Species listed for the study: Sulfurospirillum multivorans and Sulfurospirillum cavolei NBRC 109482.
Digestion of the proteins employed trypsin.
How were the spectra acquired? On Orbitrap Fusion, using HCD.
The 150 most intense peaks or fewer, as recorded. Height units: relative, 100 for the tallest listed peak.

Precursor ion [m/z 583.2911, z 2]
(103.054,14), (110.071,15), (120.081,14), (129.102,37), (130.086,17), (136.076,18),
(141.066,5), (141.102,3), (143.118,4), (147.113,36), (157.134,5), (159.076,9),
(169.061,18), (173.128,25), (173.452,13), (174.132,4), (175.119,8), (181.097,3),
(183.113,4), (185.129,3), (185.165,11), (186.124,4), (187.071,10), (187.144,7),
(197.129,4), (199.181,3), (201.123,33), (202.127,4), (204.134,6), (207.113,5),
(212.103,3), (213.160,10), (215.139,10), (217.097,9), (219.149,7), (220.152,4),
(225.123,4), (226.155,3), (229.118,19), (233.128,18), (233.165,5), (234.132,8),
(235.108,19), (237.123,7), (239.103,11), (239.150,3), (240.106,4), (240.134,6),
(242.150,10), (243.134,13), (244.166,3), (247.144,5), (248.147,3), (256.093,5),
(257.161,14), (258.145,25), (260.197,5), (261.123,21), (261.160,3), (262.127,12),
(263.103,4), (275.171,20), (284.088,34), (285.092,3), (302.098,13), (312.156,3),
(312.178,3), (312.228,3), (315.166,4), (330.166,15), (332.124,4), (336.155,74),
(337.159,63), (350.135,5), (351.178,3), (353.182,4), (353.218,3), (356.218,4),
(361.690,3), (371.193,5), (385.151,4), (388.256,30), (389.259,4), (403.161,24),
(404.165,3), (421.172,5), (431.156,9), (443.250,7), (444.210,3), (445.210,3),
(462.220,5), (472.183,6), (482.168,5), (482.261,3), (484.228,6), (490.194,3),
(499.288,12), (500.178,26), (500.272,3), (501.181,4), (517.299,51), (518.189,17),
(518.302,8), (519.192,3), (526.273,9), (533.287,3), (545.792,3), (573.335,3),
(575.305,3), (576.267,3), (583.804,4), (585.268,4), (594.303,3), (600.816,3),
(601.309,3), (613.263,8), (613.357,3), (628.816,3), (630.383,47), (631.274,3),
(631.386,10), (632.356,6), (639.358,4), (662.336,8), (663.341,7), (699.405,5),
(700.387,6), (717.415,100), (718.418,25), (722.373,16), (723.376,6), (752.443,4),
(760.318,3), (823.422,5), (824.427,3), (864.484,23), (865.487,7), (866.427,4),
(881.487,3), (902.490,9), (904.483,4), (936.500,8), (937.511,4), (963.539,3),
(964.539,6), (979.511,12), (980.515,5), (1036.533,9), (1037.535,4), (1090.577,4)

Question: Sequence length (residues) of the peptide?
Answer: 10 residues in total.

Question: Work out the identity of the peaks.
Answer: y1 +K = 147.113 | y2 +Q = 275.171 | y3 +L = 388.256 | y4 +E = 517.299 | y5 +I = 630.383 | y6 +S = 717.415 | y7 +F = 864.484 | y8 +D = 979.511 | y9 +G = 1036.533 | b2 +EG = 187.071 | b3 +D = 302.098 | y1-H2O = 129.102 | y1-NH3 = 130.086 | y2-H2O = 257.161 | y2-NH3 = 258.145 | y4-H2O = 499.288 | y4-NH3 = 500.272 | y5-NH3 = 613.357 | y6-H2O = 699.405 | y6-NH3 = 700.387 | b2-H2O = 169.061 | b3-H2O = 284.088 | b4-H2O = 431.156 | b5-H2O = 518.189 | b6-H2O = 631.274 | b7-H2O = 760.318 | a2 = 159.076 | int SI-CO = 173.128 | int SI-H2O = 183.113 | int SI = 201.123 | int FS-CO = 207.113 | int IE-CO = 215.139 | int FS-H2O = 217.097 | int IE-H2O = 225.123 | int FS = 235.108 | int LQ = 242.150 | int IE = 243.134 | int DF = 263.103 | int SIE-H2O = 312.156 | int SIE = 330.166 | int DFS-H2O = 332.124 | int DFS = 350.135 | int ELQ-H2O = 353.182 | int IEL = 356.218 | int ELQ = 371.193 | F immonium = 120.081 | int SI-CO isotope = 174.132 | int SI isotope = 202.127 | b3-H2O isotope = 285.092 | y3 isotope = 389.259 | y4 isotope = 518.302 | b5-H2O isotope = 519.192 | y5 isotope = 631.386 | y6 isotope = 718.418 | y7 isotope = 865.487 | y8 isotope = 980.515 | y9 isotope = 1037.535

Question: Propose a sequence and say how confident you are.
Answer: EGDFSIELQK
Confidence: firm
Further peaks fit a co-eluting peptide: VELTPYSLDK/2 at m/z 582.81, with b2 = 229.118 | b4 = 443.250 | y6 = 722.373 | y7 = 823.422 | y8 = 936.500